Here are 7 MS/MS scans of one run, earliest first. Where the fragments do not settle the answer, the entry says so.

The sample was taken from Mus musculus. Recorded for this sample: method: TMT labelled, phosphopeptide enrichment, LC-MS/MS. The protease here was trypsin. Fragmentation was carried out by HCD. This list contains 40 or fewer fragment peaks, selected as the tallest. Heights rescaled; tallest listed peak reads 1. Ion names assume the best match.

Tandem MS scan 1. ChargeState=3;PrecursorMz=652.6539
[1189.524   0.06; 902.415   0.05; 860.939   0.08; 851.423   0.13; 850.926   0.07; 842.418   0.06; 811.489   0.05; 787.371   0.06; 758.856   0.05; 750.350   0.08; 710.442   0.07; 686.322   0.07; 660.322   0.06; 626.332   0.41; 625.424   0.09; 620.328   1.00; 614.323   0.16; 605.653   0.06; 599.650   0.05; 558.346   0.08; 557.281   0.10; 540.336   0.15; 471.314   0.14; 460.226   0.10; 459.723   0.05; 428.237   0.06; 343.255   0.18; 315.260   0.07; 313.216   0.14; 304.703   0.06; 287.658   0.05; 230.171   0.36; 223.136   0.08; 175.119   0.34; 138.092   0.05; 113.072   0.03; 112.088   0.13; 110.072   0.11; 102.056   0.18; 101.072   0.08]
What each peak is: 175.12 (y1+ +R), 223.14 (y3++ +NR), 287.66 (y4++ +E), 459.72 (y7++ +NTE), 343.26 (b1+ +(tmt)-L), 471.31 (b2+ +Q), 428.24 (y3-NH3+), 557.28 (y4-NH3+), 686.32 (y5-NH3+), 787.37 (y6-NH3+), 540.34 (b3-H3PO4+), 710.44 (b5-H3PO4+), 811.49 (b6-H3PO4+), 315.26 (a1+), 101.07 (immonium Q), 102.06 (immonium E), 112.09 (immonium R-NH3), 230.17 (tag ion)
Sequences that fit: {"(tmt)-LQS(ph)IGTENTEENRR": "55%", "(tmt)-LQSIGT(ph)ENTEENRR": "40%"}

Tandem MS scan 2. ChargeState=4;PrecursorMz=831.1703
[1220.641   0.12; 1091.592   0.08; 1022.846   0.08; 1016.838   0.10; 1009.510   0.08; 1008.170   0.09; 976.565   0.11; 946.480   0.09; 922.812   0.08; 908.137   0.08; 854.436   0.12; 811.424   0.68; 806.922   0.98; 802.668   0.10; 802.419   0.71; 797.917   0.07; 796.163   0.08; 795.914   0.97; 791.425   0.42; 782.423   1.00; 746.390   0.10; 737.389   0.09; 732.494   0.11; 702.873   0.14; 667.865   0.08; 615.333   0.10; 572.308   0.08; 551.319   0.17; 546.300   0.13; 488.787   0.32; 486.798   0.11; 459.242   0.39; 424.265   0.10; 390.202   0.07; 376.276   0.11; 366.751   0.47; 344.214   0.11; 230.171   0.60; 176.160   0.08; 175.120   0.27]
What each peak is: 175.12 (y1+ +R), 732.49 (y4+ +TK(tmt)V), 366.75 (y4++), 424.27 (y5++ +D), 976.57 (y6+ +E), 488.79 (y6++), 1091.59 (y7+ +D), 546.30 (y7++), 1220.64 (y8+ +E), 344.21 (b1+ +(tmt)-N), 459.24 (b2+ +D), 615.33 (b4+ +GV), 486.80 (b5++ +K(tmt)), 551.32 (b6++ +E), 702.87 (b9++ +SSE), 746.39 (b10++ +S), 737.39 (b10-H2O++), 230.17 (tag ion)
Sequences that fit: {"(tmt)-NDGVK(tmt)ESSESTNT(ph)TIEDEDTK(tmt)VR": "30%", "(tmt)-NDGVK(tmt)ESSESTNTT(ph)IEDEDTK(tmt)VR": "30%", "(tmt)-NDGVK(tmt)ESSEST(ph)NTTIEDEDTK(tmt)VR": "20%", "(tmt)-NDGVK(tmt)ESSES(ph)TNTTIEDEDTK(tmt)VR": "15%"}
From protein: Calcium/calmodulin-dependent protein kinase type II subunit alpha (Camk2a, P11798)

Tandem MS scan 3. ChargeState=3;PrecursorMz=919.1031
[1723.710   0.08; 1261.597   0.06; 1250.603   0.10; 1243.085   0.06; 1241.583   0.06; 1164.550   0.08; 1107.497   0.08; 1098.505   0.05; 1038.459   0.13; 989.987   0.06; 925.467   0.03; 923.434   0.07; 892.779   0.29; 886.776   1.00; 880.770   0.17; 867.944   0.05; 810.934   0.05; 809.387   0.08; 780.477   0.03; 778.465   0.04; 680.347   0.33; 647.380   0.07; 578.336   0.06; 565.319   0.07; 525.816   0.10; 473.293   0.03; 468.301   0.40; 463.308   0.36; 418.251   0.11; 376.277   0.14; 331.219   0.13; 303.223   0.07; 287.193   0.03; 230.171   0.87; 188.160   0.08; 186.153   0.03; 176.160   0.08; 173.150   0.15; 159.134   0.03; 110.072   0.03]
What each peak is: 376.28 (y1+ +K(tmt)), 463.31 (y2+ +S), 578.34 (y3+ +D), 468.30 (y4++ +K(tmt)), 525.82 (y5++ +D), 331.22 (b1+ +(tmt)-T), 418.25 (b2+ +S), 565.32 (b3+ +F), 680.35 (b4+ +D), 809.39 (b5+ +E), 923.43 (b6+ +N), 1038.46 (b7+ +D), 867.94 (y11-H3PO4++), 303.22 (a1+), 230.17 (tag ion)
Sequences that fit: {"(tmt)-TSFDENDS(ph)EELEDK(tmt)DSK(tmt)": "99%"}
Calculated mass: 2754.2729 Da
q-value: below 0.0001
From protein: Eukaryotic translation initiation factor 5B (Eif5b, Q05D44)

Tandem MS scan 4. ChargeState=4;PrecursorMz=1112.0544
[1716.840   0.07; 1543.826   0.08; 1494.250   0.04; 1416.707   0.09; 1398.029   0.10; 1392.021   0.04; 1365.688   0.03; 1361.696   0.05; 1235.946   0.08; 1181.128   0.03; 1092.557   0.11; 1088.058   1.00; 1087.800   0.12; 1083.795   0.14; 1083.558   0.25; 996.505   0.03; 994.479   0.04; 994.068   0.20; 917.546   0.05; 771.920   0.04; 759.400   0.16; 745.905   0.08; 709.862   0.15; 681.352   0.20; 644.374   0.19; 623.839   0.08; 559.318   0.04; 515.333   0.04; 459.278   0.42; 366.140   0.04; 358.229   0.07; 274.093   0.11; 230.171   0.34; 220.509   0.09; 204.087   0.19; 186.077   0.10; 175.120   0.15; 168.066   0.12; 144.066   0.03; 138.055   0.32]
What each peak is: 175.12 (y1+ +R), 515.33 (y4+ +ILN), 644.37 (y5+ +E), 759.40 (y6+ +D), 771.92 (y11++), 994.07 (y13++ +SK(tmt)), 358.23 (b1+ +(tmt)-Q), 917.55 (b4+ +K(tmt)SD), 459.28 (b4++), 559.32 (b6++ +AE), 623.84 (b7++ +E), 1361.70 (b8+ +D), 681.35 (b8++), 709.86 (b9++ +G), 994.48 (b15-H3PO4++), 230.17 (tag ion)
Sequences that fit: {"(tmt)-QK(tmt)SDAEEDGVTGS(ph)QDEEDSK(tmt)PK(tmt)AEEDEILNR": "55%", "(tmt)-QK(tmt)SDAEEDGVT(ph)GSQDEEDSK(tmt)PK(tmt)AEEDEILNR": "30%"}
From protein: Calnexin (Canx, P35564)

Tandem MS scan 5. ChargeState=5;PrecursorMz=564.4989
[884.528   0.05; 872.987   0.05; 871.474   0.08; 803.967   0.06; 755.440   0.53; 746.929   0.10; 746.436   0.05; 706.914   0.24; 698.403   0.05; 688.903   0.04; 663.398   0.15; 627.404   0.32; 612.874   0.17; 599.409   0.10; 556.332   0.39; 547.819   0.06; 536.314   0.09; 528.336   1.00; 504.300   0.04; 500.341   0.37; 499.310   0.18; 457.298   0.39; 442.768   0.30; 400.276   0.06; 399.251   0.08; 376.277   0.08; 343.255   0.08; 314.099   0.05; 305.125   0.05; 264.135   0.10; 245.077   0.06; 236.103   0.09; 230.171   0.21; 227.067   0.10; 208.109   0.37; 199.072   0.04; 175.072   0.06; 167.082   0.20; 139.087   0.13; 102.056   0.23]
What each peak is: 376.28 (y1+ +K(tmt)), 399.25 (y5++), 884.53 (y6+ +S), 442.77 (y6++), 499.31 (y7++ +L), 556.33 (y8++ +N), 612.87 (y9++ +L), 663.40 (y10++ +T), 706.91 (y11++ +S), 755.44 (y12++ +P), 803.97 (y13++ +P), 536.31 (y13+++), 343.26 (b1+ +(tmt)-L), 400.28 (b2+ +G), 457.30 (b3+ +G), 528.34 (b4+ +A), 627.40 (b5+ +V), 871.47 (b7+ +ED), 547.82 (y8-NH3++), 698.40 (y11-NH3++), 746.44 (y12-H2O++), 746.93 (y12-NH3++), 500.34 (a4+), 599.41 (a5+), 175.07 (int. SS), 227.07 (int. ED-H2O), 245.08 (int. ED), 102.06 (immonium E), 230.17 (tag ion)
Sequences that fit: {"(tmt)-LGGAVEDSSS(ph)PPSTLNLSGAHRK(tmt)": "65%", "(tmt)-LGGAVEDS(ph)SSPPSTLNLSGAHRK(tmt)": "20%", "(tmt)-LGGAVEDSS(ph)SPPSTLNLSGAHRK(tmt)": "15%"}
From protein: Caytaxin (Atcay, Q8BHE3)

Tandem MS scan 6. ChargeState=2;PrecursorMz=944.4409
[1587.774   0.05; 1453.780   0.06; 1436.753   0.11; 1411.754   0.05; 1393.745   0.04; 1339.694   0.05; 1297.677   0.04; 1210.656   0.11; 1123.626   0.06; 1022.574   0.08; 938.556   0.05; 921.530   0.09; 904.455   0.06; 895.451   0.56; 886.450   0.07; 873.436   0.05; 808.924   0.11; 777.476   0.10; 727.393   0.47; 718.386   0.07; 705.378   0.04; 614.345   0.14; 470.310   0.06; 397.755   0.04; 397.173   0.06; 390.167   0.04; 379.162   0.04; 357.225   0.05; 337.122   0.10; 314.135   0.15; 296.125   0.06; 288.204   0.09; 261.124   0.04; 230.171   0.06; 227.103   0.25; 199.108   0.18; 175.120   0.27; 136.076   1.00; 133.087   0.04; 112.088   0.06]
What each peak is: 175.12 (y1+ +R), 288.20 (y2+ +L), 337.12 (b2+ +(ac)-MY), 357.23 (y3-H3PO4+), 470.31 (y4-H3PO4+), 938.56 (y9-H3PO4+), 614.35 (y12-H3PO4++), 1453.78 (y14-H3PO4+), 727.39 (y14-H3PO4++), 808.92 (y15-H3PO4++), 895.45 (precursor-H3PO4++), 199.11 (int. PE-CO), 227.10 (int. PE), 261.12 (int. YP), 296.13 (int. PES-H2O), 314.14 (int. PES), 390.17 (int. YPE), 112.09 (immonium R-NH3), 136.08 (immonium Y)
Sequences that fit: {"(ac)-MYPESTTGSPARLS(ph)LR": "95%"}
Calculated mass: 1886.8598 Da
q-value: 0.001
From protein: Voltage-gated potassium channel subunit beta-2 (Kcnab2, P62482)

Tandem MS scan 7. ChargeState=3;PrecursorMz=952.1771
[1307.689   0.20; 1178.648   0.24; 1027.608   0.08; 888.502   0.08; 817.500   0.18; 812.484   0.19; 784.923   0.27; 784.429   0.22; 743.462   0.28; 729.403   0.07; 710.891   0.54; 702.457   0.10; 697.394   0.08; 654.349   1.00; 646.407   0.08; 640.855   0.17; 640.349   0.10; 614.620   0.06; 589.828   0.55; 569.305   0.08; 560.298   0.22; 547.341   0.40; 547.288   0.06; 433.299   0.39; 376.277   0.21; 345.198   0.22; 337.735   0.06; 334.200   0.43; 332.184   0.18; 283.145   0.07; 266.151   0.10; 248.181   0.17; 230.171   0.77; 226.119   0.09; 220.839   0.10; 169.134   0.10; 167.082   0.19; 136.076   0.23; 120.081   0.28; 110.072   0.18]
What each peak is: 376.28 (y1+ +K(tmt)), 433.30 (y2+ +G), 547.34 (y3+ +N), 646.41 (y4+ +V), 743.46 (y5+ +P), 345.20 (b1+ +(tmt)-D), 702.46 (b2+ +K(tmt)), 1178.65 (b6+), 589.83 (b6++), 1307.69 (b7+ +E), 654.35 (b7++), 710.89 (b8++ +I), 784.43 (b9++ +F), 812.48 (y6-H3PO4+), 120.08 (immonium F), 136.08 (immonium Y), 230.17 (tag ion), 784.92 (b9++ M+1)
Sequences that fit: {"(tmt)-DK(tmt)PTYDEIFYTLS(ph)PVNGK(tmt)": "95%"}
Calculated mass: 2853.4810 Da
From protein: EH domain-containing protein 1 (Ehd1, Q9WVK4)